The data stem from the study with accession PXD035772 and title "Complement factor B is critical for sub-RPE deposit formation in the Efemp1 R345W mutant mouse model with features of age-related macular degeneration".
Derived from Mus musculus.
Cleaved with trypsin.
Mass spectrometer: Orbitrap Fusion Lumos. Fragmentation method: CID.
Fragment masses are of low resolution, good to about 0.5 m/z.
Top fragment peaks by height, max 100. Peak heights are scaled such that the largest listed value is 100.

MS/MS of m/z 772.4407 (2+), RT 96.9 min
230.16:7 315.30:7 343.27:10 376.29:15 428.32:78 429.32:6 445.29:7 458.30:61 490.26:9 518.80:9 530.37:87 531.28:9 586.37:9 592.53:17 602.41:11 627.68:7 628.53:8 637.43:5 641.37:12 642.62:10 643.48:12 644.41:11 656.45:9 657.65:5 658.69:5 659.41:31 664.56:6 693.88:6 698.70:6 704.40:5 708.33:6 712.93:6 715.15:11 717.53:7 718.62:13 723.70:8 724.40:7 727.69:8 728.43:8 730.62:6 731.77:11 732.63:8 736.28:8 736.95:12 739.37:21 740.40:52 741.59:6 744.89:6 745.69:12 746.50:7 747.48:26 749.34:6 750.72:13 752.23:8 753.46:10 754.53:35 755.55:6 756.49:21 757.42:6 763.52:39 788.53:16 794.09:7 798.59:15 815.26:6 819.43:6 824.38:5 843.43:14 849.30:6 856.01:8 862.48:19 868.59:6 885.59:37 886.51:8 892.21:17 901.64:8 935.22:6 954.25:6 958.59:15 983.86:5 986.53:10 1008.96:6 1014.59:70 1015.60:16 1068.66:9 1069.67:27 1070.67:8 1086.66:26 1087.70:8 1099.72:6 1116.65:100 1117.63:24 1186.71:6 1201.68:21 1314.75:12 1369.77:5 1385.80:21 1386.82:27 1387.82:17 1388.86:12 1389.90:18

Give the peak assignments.
y_1 +K[TMT6plex] = 376.29, y_3 +PG = 530.37, y_4 +E = 659.41, y_5 +E = 788.53, y_6 +L = 901.64, y_7 +G = 958.59, y_8 +Q = 1086.66, y_9 +D = 1201.68, b_1 +[TMT6plex]-I = 343.27, b_2 +D = 458.30, b_3 +Q = 586.37, b_4 +G = 643.48, b_5 +L = 756.49, b_6 +E = 885.59, b_7 +E = 1014.59, y_8-H2O = 1068.66, b_5-NH3 = 739.37, b_6-NH3 = 868.59, a_1 = 315.30, a_7 = 986.53, p-H2O(2+) = 763.52, y_3+i = 531.28, b_5+i = 757.42, b_6+i = 886.51, b_7+i = 1015.60, y_8+i = 1087.70

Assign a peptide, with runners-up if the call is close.
[TMT6plex]-IDQGLEEPGK[TMT6plex] (99%)

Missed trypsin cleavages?
No site was missed.

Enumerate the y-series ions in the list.
y1, y3, y4, y5, y6, y7, y8 and y9.

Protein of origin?
Nestin (Nes, Q6P5H2), residues 1390 to 1399.